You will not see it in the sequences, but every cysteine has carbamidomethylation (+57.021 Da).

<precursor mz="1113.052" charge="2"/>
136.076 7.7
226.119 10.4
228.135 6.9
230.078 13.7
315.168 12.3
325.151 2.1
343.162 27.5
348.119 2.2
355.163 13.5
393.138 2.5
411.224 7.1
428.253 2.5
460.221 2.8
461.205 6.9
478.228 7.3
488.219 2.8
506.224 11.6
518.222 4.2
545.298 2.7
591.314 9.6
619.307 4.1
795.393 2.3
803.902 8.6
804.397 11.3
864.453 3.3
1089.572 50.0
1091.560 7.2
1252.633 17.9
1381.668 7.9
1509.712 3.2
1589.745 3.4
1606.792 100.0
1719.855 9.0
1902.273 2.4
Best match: DGGLYLPQEYPQFTAEQIR
Estimated probability: 99%
PTMs: none | Matched intensity: 91% | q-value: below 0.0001 | Order not fixed by the main ion series: D1-G3, P11-Q12, F13-A15, E16-R19
Peak annotations: 545.298 y4, 864.453 y7, 1089.572 y9, 1252.633 y10, 1381.668 y11, 1509.712 y12, 1606.792 y13, 803.902 y13^2+, 1719.855 y14, 230.078 b3, 343.162 b4, 506.224 b5, 619.307 b6, 1589.745 y13-NH3, 795.393 y13-NH3^2+, 325.151 b4-H2O, 488.219 b5-H2O, 315.168 a4, 478.228 a5, 591.314 a6, 226.119 int PQ, 228.135 int GGL, 355.163 int PQE, 518.222 int PQEY, 136.076 Y immonium, 804.397 y13^2+ 13C

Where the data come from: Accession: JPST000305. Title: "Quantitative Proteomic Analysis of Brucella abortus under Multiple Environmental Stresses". The sample material stems from Brucella abortus. Conditions of this sample: strain: 104-M; material: cells. Proteolysis was carried out with trypsin. The instrument was Q Exactive.